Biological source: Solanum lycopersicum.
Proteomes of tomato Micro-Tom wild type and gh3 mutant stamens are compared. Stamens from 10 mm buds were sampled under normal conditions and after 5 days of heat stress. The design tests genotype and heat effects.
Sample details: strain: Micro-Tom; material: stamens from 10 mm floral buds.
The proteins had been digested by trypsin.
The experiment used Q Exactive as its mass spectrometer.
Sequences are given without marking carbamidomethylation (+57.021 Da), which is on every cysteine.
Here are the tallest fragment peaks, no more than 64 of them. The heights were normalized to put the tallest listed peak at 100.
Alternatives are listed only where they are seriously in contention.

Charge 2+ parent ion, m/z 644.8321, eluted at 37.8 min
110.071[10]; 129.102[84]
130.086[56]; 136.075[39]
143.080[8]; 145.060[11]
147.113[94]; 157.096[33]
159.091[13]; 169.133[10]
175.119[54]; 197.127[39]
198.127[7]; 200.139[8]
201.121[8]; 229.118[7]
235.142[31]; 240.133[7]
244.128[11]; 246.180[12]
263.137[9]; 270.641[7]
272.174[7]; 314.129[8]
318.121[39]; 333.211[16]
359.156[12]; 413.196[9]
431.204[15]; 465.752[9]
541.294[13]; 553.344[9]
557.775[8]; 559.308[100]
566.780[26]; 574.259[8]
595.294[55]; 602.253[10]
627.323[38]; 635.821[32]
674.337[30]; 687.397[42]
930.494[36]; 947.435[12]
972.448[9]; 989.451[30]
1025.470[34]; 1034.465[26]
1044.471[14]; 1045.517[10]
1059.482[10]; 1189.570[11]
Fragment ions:
- y1 +K, 147.113
- y2 +V, 246.180
- y3 +S, 333.211
- y5 +PE, 559.308
- y6 +K, 687.397
- y8 +GW, 930.494
- y8++, 465.752
- y9 +D, 1045.517
- y10++ +S, 566.780
- y11 +G, 1189.570
- y11++, 595.294
- b2 +VG, 157.096
- b3 +S, 244.128
- b4 +D, 359.156
- b6 +GW, 602.253
- y1-NH3, 130.086
- y5-H2O, 541.294
- y10-H2O++, 557.775
- b10-H2O, 1025.470
- a2, 129.102
- a6, 574.259
- parent-H2O++, 635.821
- internal-GS, 145.060
- imm. W, 159.091
Best match: VGSDGWKPESVK
Confidence: 99%
Modified residues: none
Precursor error: +2.9 ppm
Explained intensity: 60%
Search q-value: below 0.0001
Protein: Uncharacterized protein (A0A3Q7EQ62)
Organism: Solanum lycopersicum
Measured neutral mass: 1287.650 Da